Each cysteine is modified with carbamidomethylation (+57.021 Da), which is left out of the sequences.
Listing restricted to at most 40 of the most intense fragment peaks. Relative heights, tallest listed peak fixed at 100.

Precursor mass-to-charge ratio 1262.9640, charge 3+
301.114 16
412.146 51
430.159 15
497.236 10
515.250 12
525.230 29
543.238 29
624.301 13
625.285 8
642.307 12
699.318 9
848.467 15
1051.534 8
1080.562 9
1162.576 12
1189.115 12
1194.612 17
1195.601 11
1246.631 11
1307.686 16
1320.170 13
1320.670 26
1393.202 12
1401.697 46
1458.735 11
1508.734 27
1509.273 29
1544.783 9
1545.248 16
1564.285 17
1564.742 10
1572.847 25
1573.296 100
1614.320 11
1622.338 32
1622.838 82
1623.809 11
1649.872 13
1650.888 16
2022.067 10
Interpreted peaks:
m/z 301.114: GDQ internal
m/z 412.146: b4-H2O
m/z 430.159: b4
m/z 525.230: b5-H2O
m/z 543.238: b5
m/z 624.301: b6-H2O
m/z 625.285: b6-NH3
m/z 642.307: b6
m/z 699.318: b7
m/z 848.467: y8
m/z 1080.562: y10
m/z 1189.115: y22^2
m/z 1194.612: y11
m/z 1246.631: y23^2
m/z 1307.686: y12
m/z 1320.170: y24^2
m/z 1320.670: y24^2+i
m/z 1393.202: y25-NH3^2
m/z 1401.697: y25^2
m/z 1508.734: y27^2
m/z 1564.285: y29-NH3^2
m/z 1622.338: y30^2
m/z 1622.838: y30^2+i
m/z 1649.872: y15
m/z 1650.888: y15+i
m/z 2022.067: y19
Candidate sequences:
1. EGDQIVGATIYFDNLQSGEVTQLLNTMGHHTVGLK as its M+1 isotope (confidence 55%)
2. EGDQIVGATIYFDN(+0.98)LQSGEVTQLLNTMGHHTVGLK (confidence 20%)
3. EGDQIVGATIYFDNLQ(+0.98)SGEVTQLLNTMGHHTVGLK (confidence 15%)
Protein match: Neuroblast differentiation-associated protein AHNAK (AHNAK, Q09666) | Location: 51-85 | Species: Homo sapiens | Precursor neutral mass: 3785.870 Da (M+1 peak)

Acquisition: Taxonomy: Homo sapiens. Recorded for this sample: material: lung tissue; clinical group: lung adenocarcinoma tumor; method: nanoLC-MS/MS, Q Exactive Plus, data-dependent, label-free. Digestion of the proteins employed trypsin. The fragments were produced by HCD.